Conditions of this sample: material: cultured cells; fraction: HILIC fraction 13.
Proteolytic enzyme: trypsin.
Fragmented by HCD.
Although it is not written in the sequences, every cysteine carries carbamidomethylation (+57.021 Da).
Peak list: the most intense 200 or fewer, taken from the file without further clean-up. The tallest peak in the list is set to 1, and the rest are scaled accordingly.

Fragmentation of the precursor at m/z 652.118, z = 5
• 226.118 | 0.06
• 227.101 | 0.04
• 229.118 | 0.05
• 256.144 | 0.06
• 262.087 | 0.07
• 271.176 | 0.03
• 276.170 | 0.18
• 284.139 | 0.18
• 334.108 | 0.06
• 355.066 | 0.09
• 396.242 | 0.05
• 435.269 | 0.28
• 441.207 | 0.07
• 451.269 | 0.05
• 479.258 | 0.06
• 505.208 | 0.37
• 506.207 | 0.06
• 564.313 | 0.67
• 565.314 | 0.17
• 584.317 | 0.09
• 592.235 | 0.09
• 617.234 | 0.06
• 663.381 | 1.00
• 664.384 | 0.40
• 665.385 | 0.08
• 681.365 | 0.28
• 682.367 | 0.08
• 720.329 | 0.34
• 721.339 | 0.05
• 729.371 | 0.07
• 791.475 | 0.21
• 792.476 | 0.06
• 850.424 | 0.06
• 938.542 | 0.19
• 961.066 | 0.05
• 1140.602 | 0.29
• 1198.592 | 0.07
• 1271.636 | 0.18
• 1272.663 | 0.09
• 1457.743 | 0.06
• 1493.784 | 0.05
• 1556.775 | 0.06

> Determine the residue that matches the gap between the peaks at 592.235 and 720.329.
The match is lysine (K): gap 128.094, residue mass 128.095.

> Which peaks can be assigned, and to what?
| m/z | ion |
|---|---|
| 229.118 | VE internal |
| 256.144 | PW-CO internal |
| 262.087 | b2+ |
| 271.176 | y2-NH3+ |
| 276.170 | FK internal |
| 284.139 | PW internal |
| 334.108 | MSD internal |
| 396.242 | y6++ |
| 435.269 | y3+ |
| 441.207 | b4-CH4SO+ |
| 479.258 | PPGNL internal |
| 505.208 | b4+ |
| 506.207 | b4+ isotope |
| 564.313 | y4+ |
| 565.314 | y4+ isotope |
| 592.235 | b5+ |
| 617.234 | PWMSD internal |
| 663.381 | y5+ |
| 664.384 | y5+ isotope |
| 665.385 | y5+ 2nd isotope |
| 720.329 | b6+ |
| 729.371 | y11++ |
| 791.475 | y6+ |
| 792.476 | y6+ isotope |
| 938.542 | y7+ |
| 1140.602 | y9+ |
| 1198.592 | b11+ |
| 1271.636 | y10+ |
| 1457.743 | y11+ |

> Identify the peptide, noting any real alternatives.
{"M(ox)NKDSKPPGNLKECSPWMSDFKVEFLR": "99%"}

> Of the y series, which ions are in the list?
y3, y4, y5, y6, y7, y9, y10 and y11.